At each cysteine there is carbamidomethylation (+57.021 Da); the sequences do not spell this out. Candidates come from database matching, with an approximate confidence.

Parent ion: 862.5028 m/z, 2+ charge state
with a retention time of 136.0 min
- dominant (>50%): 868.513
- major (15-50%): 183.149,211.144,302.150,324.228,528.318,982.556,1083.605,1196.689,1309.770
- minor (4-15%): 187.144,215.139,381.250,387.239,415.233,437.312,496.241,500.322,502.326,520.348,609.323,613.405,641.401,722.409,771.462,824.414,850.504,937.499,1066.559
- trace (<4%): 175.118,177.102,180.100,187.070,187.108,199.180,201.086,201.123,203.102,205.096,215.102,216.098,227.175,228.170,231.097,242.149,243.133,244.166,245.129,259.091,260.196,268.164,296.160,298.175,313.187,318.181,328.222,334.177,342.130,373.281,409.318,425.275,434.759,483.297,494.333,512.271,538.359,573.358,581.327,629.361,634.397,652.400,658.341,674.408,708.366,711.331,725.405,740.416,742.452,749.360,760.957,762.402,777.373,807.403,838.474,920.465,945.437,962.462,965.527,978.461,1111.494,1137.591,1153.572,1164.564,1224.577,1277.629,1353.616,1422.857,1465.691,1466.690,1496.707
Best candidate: GFPILITNPPTAEIIK (99%)
Modifications: none | Monoisotopic mass: 1722.9920 Da | Explained intensity: 75% | Source protein: UDP-glucose 6-dehydrogenase (nsd, O66443) | Observed mass: 1722.991 Da | Order taken from the database: G1-F2, I15-K16
Fragment ions: 260.20 = y2, 373.28 = y3, 502.33 = y4, 573.36 = y5, 674.41 = y6, 771.46 = y7, 868.51 = y8, 434.76 = y8++, 982.56 = y9, 1083.61 = y10, 1196.69 = y11, 1309.77 = y12, 1422.86 = y13, 205.10 = b2, 302.15 = b3, 415.23 = b4, 528.32 = b5, 641.40 = b6, 742.45 = b7, 850.50 = y8-H2O, 965.53 = y9-NH3, 838.47 = b8-H2O, 177.10 = a2, 387.24 = a4, 500.32 = a5, 613.41 = a6, 183.15 = PI-CO internal, 187.14 = IT-CO internal, 199.18 = IL-CO internal, 201.09 = AE internal, 211.14 = PI internal, 215.14 = IT internal, 216.10 = TN internal, 227.18 = IL internal, 243.13 = EI internal, 245.13 = FP internal, 296.16 = PPT internal, 324.23 = PIL internal, 328.22 = LIT internal, 437.31 = PILI internal, 496.24 = PPTAE internal, 512.27 = PTAEI internal, 538.36 = PILIT internal, 609.32 = PPTAEI internal, 652.40 = PILITN internal

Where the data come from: The sample was obtained from Aquifex aeolicus. Experimental condition: strain: VF5; material: cells; medium: SME mineral medium with thiosulfate under H2/CO2; time: late exponential phase; extract: total protein extract (5% SDS), S-Trap digestion. Digest: trypsin. Spectra were acquired by HCD fragmentation; the instrument was Q Exactive.